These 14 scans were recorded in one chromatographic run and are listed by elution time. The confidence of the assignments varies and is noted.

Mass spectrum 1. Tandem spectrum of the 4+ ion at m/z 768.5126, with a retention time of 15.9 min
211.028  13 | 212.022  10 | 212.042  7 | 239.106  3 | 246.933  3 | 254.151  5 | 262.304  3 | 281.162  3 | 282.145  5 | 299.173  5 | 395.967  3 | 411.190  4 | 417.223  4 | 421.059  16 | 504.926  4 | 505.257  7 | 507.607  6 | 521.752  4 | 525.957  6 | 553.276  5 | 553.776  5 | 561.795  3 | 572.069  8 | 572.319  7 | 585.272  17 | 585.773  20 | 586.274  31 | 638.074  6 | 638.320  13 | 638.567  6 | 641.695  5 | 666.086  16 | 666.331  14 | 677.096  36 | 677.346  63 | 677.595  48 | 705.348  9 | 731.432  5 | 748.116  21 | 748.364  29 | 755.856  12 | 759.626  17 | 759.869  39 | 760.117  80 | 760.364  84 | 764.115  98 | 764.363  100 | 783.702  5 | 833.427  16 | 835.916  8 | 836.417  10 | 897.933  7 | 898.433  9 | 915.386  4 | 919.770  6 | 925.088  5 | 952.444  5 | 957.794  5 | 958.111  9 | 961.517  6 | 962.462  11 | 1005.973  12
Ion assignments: no ion series assigned
Putative peptide: unknown
Precursor neutral mass: 3070.021 Da

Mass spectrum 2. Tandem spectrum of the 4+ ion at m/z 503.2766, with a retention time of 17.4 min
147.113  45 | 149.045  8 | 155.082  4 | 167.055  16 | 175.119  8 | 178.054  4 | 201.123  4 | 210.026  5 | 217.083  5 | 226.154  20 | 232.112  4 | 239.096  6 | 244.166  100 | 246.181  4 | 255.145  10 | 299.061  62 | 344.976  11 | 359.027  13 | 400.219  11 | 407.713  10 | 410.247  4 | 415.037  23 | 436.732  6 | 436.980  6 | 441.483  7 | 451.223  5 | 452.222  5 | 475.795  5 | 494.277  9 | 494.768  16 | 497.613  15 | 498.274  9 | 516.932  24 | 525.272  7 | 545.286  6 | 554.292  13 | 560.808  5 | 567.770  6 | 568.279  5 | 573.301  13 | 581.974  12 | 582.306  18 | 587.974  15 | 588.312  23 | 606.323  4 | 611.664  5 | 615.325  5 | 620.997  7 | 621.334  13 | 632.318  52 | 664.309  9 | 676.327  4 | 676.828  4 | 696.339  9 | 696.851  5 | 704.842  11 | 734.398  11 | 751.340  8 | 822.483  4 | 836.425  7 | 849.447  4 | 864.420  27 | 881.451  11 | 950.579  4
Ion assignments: no ion series assigned
Putative peptide: no peptide assigned
Precursor neutral mass: 2009.077 Da

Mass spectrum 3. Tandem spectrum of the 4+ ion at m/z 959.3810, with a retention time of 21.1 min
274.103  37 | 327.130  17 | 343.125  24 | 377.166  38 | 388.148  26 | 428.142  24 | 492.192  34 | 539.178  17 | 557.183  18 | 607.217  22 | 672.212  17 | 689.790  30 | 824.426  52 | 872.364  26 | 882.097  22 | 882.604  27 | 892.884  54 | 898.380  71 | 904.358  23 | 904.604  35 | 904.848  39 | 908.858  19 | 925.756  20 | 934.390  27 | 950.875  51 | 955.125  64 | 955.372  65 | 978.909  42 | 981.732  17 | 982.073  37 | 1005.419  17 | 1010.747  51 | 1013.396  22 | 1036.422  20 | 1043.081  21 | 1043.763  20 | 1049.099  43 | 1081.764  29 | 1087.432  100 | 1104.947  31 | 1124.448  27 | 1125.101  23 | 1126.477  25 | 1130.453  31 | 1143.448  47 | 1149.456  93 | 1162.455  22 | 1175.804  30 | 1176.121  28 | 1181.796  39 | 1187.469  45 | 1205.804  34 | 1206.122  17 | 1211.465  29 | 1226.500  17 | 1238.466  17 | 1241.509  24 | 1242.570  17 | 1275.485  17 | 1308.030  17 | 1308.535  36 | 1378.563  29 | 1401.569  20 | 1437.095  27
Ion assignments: no ion series assigned
Putative peptide: no confident match
Precursor neutral mass: 3833.495 Da

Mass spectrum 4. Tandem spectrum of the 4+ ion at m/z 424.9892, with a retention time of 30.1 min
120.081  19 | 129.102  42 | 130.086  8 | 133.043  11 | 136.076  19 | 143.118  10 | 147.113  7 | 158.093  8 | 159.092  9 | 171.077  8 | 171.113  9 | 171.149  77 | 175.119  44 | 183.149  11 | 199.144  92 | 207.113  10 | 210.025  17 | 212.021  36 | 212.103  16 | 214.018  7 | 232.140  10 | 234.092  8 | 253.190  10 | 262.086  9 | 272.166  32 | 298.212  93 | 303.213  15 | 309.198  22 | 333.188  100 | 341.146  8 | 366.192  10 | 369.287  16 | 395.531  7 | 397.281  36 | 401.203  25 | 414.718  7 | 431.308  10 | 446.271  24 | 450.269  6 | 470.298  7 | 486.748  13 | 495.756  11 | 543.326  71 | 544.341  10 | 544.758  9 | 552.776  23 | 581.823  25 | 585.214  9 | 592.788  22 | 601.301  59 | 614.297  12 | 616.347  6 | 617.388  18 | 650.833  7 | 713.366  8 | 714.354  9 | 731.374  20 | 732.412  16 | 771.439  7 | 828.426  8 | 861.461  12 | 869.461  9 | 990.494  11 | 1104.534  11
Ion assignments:
298.21  b3
199.14  b2
171.15  a2
601.30  y9^2
175.12  y1
397.28  b4
401.20  y9^3
552.78  y8^2
592.79  y9-NH3^2
309.20  y4^2
617.39  y4
212.10  internal PN
732.41  y5
369.29  a4
303.21  y2
486.75  y7-H2O^2
861.46  y6
495.76  y7^2
1104.53  y8
990.49  y7
431.31  y3
159.09  imm. W
585.21  internal PNEED
341.15  internal PNE
158.09  y1-NH3
650.83  y10^2
Putative peptide: VVVVVPNEEDWKKR
Est. probability: 99%
Alternative assignments: none
Calculated monoisotopic mass: 1695.9308 Da
Protein: Heterogeneous nuclear ribonucleoprotein U-like protein 2 (HNRNPUL2, Q1KMD3)
Species: Homo sapiens
Precursor neutral mass: 1695.928 Da

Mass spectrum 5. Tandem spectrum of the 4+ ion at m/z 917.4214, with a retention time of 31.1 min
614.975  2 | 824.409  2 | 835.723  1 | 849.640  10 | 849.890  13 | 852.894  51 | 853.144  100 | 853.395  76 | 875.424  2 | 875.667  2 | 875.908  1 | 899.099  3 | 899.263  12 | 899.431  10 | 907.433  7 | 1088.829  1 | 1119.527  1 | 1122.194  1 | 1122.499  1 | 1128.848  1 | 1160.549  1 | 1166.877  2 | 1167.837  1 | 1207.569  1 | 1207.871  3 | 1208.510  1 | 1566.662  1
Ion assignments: no ion series assigned
Putative peptide: no peptide assigned
Precursor neutral mass: 3665.656 Da

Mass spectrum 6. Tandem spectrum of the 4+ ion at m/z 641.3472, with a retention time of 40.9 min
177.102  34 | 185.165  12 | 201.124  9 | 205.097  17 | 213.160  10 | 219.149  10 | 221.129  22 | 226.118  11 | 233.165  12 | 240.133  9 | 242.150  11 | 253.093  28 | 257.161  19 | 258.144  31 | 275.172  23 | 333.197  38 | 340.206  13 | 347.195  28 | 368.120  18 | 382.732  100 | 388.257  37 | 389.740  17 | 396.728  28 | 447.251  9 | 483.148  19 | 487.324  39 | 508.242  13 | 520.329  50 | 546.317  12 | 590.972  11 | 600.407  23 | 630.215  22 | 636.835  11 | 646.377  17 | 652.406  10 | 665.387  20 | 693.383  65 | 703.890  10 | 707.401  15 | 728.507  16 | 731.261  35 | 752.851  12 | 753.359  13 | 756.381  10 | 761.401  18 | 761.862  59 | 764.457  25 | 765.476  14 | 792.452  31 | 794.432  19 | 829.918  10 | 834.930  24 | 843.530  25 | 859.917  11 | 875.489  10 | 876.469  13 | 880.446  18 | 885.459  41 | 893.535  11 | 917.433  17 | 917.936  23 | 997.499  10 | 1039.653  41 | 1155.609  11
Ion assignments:
487.32  y4
388.26  y3
258.14  b2
275.17  y2
600.41  y5
257.16  y2-H2O
859.92  b15-NH3^2
240.13  b2-H2O
Putative peptide: EKEKSSLTNAEFEEIVQIVLQK
Est. probability: 60%
Alternative assignments: something else, probability 40%
Precursor neutral mass: 2561.360 Da

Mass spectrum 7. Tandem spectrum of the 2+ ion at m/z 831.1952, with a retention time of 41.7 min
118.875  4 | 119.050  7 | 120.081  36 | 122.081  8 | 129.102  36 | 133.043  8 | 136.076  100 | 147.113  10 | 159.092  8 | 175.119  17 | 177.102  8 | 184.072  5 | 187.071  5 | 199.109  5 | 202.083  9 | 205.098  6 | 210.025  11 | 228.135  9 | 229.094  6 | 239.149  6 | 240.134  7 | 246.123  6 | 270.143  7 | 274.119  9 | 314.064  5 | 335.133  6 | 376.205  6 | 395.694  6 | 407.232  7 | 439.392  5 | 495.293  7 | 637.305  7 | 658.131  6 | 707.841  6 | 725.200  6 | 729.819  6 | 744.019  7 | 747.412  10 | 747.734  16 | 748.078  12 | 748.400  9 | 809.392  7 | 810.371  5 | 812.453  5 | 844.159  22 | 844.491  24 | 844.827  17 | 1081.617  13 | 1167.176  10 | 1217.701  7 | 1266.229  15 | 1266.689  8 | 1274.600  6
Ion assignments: no ion series assigned
Putative peptide: unassigned
Precursor neutral mass: 1660.376 Da

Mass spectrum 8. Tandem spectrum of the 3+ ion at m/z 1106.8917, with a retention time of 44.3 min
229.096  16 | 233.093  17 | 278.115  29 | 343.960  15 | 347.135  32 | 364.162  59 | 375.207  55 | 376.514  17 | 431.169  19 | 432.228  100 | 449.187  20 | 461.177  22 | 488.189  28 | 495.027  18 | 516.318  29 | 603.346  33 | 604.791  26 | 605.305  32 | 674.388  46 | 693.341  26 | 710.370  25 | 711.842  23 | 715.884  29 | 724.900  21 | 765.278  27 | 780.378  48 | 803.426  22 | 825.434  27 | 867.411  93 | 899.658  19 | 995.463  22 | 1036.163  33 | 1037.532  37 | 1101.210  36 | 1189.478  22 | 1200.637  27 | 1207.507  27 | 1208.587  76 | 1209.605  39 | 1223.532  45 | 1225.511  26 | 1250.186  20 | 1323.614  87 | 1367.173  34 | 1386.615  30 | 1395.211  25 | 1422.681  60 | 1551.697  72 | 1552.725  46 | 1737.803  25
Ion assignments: no ion series assigned
Putative peptide: none found
Precursor neutral mass: 3317.653 Da

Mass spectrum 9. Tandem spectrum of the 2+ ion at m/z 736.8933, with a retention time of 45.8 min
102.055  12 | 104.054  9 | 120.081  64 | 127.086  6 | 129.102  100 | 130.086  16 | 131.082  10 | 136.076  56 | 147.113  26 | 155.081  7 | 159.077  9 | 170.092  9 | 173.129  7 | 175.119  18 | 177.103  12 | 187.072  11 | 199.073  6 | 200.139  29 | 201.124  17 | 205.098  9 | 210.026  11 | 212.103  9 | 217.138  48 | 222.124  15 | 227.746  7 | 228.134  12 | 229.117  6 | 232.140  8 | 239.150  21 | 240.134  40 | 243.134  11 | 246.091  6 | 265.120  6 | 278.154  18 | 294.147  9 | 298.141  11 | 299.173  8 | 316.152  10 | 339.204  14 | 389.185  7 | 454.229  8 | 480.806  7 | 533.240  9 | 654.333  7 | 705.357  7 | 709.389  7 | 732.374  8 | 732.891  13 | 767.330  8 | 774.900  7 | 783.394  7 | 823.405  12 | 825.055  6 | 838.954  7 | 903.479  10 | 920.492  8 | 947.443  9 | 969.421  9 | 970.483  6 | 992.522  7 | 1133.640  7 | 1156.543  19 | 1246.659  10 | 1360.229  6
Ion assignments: no ion series assigned
Putative peptide: unidentified
Precursor neutral mass: 1471.772 Da

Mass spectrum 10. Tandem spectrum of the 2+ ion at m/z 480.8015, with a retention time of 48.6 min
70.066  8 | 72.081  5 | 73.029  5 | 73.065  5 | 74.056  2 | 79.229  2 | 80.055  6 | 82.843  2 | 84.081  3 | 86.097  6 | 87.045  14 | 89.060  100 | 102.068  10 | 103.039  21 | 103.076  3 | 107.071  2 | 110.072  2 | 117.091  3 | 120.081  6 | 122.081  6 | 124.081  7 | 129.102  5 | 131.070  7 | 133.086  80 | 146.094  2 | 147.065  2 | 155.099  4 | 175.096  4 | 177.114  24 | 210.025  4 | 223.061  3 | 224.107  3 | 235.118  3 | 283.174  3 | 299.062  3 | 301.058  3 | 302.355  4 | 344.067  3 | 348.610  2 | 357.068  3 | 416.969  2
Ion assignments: no ion series assigned
Putative peptide: no confident match
Precursor neutral mass: 959.588 Da

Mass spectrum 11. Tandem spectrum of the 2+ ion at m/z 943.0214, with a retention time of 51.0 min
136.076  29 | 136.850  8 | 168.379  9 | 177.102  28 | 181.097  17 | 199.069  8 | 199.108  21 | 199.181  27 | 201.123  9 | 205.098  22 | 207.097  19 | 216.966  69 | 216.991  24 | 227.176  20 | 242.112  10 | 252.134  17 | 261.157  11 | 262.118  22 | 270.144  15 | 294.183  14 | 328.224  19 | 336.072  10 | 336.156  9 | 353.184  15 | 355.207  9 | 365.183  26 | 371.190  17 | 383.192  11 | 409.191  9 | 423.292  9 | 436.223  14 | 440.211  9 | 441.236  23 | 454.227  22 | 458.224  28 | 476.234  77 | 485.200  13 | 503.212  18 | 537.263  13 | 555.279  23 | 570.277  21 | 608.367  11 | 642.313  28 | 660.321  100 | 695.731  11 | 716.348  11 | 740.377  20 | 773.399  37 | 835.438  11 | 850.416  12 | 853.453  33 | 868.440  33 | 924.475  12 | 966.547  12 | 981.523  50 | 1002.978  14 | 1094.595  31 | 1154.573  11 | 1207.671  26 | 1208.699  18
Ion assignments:
981.52  y9
773.40  b7-H2O
853.45  y7
1094.60  y10
136.08  imm. Y
740.38  y6
261.16  b2
835.44  y7-H2O
Putative peptide: FLTK(+42.01)ATSIAGLYLESTK
Est. probability: 50%
Alternative assignments: something else, probability 50%
Precursor neutral mass: 1884.028 Da

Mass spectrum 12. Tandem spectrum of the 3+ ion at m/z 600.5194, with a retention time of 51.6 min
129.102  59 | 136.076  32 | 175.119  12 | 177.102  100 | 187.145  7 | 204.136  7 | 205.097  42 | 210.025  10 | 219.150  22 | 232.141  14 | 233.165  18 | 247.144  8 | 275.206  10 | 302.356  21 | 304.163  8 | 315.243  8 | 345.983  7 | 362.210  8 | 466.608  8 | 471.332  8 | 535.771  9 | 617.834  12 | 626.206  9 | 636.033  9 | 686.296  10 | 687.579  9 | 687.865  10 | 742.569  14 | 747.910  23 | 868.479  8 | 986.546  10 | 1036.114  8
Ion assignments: no ion series assigned
Putative peptide: unidentified
Precursor neutral mass: 1798.536 Da

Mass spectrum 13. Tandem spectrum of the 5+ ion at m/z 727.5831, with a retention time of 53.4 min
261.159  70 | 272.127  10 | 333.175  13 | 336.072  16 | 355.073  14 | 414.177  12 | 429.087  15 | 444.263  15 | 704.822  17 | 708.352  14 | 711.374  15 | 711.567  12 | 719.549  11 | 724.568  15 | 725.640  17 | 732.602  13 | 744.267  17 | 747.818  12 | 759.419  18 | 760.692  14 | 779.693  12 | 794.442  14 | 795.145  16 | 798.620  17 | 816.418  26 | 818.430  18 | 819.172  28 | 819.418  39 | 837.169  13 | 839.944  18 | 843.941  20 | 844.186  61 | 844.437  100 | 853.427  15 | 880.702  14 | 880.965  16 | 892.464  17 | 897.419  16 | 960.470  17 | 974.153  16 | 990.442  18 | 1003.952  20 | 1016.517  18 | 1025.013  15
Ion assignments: no ion series assigned
Putative peptide: no reliable match
Precursor neutral mass: 3632.879 Da

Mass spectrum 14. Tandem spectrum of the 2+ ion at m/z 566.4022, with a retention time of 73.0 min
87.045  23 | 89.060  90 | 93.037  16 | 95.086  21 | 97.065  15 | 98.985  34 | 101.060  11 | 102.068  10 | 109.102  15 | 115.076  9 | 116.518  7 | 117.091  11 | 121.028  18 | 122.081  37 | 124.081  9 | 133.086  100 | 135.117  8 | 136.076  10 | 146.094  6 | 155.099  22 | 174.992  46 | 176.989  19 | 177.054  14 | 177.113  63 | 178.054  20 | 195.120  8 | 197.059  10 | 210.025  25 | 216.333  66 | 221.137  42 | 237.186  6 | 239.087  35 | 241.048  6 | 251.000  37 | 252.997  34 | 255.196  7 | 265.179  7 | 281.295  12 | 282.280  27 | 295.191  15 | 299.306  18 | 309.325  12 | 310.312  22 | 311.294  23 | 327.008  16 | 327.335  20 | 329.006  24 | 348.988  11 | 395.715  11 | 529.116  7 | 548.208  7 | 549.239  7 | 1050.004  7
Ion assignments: no ion series assigned
Putative peptide: no reliable match
Precursor neutral mass: 1130.790 Da

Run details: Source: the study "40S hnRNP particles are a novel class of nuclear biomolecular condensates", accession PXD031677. The sample originates from Homo sapiens. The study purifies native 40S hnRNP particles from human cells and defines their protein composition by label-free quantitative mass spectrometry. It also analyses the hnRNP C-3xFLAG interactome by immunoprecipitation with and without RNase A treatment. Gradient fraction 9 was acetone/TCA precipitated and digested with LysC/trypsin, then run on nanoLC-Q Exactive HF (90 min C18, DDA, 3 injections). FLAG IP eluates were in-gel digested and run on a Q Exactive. Proteolysis was carried out with trypsin.